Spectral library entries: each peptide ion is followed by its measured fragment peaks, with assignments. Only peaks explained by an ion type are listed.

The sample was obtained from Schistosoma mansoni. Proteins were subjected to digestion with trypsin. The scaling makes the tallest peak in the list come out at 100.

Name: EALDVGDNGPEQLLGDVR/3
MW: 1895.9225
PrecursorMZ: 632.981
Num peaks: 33
155.08 8 internal-GP
173.09 4 a(2)
175.12 22 y(1)
183.08 3 b(2)-H2O
187.11 9 internal-DV-CO
199.11 4 internal-PE-CO
201.09 8 b(2)
201.12 10 internal-LD-CO
215.10 3 internal-DV
227.10 5 internal-PE
229.12 15 internal-LD
242.15 4 internal-QL
257.16 2 y(2)-NH3
274.19 100 y(2)
296.16 11 b(3)-H2O
300.16 3 internal-ALD
314.17 2 b(3)
328.19 2 y(6)-NH3++
355.16 9 internal-PEQ
411.19 22 b(4)-H2O
429.20 3 b(4)
446.24 26 y(4)
510.26 3 b(5)-H2O
528.27 4 b(5)
559.32 47 y(5)
672.41 35 y(6)
783.44 5 y(7)-NH3
800.46 18 y(7)
853.37 5 b(9)-H2O
871.38 3 b(9)
911.49 4 y(8)-H2O
929.51 4 y(8)
1026.54 8 y(9)
Estimated confidence: very high, 99%

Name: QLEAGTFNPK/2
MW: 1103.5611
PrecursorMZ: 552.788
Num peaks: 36
84.04 40 Imm-E-H2O
84.08 61 Imm-K-NH3
86.10 100 Imm-L/I
87.06 4 Imm-N
101.07 12 a(1)
101.11 4 Imm-K
102.06 44 Imm-E
120.08 16 Imm-F
129.07 7 internal-AG
129.10 71 y(1)-H2O
130.09 14 y(1)-NH3
147.11 28 y(1)
173.09 2 internal-EA-CO
201.09 11 internal-EA
214.16 24 a(2)
215.14 13 internal-LE-CO
224.14 13 b(2)-H2O
225.12 19 b(2)-NH3
226.16 10 y(2)-H2O
242.15 5 b(2)
243.13 6 internal-LE
244.17 43 y(2)
262.12 2 internal-FN
341.18 10 y(3)-NH3
353.18 10 b(3)-H2O
354.17 6 b(3)-NH3
358.21 11 y(3)
488.25 5 y(4)-NH3
505.28 6 y(4)
606.32 4 y(5)
663.34 40 y(6)
729.35 7 b(7)-H2O
734.38 23 y(7)
843.40 7 b(8)-H2O
845.41 6 y(8)-H2O
863.43 23 y(8)
Estimated confidence: very high, 99%

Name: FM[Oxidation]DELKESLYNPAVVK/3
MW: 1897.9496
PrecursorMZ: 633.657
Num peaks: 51
136.08 93 Imm-Y
141.10 10 internal-PA-CO
147.11 41 y(1)
169.10 32 internal-PA
173.13 11 y(3)++
199.07 8 internal-ES-H2O
212.10 18 internal-NP
215.14 6 internal-EL-CO
217.08 9 internal-ES
231.11 20 b(2)-CH4SO
240.13 4 internal-KE-H2O
242.19 8 internal-LK
243.13 3 internal-EL
245.08 22 internal-DE
246.18 39 y(2)
258.14 4 internal-KE
263.07 6 internal-M[Oxidation]D
267.12 4 a(2)
268.17 50 internal-PAV
278.11 13 internal-YN
283.14 24 internal-NPA
295.11 22 b(2)
345.25 20 y(3)
346.14 4 b(3)-CH4SO
358.16 3 internal-DEL
367.23 21 internal-PAVV
371.23 4 internal-ELK
375.17 3 internal-YNP
382.21 21 internal-NPAV
392.11 17 internal-M[Oxidation]DE
410.14 15 b(3)
416.29 6 y(4)
446.20 7 b(7)-H2O++
458.26 3 internal-LKES
475.18 5 b(4)-CH4SO
505.20 7 internal-M[Oxidation]DEL
511.19 3 a(4)
513.34 100 y(5)
539.18 14 b(4)
588.27 7 b(5)-CH4SO
624.27 7 a(5)
624.35 3 y(11)++
627.38 46 y(6)
652.27 15 b(5)
790.44 72 y(7)
903.53 10 y(8)
990.56 34 y(9)
996.43 9 b(8)
1101.59 5 y(10)-H2O
1109.52 7 b(9)
1119.60 37 y(10)
Estimated confidence: very high, 99%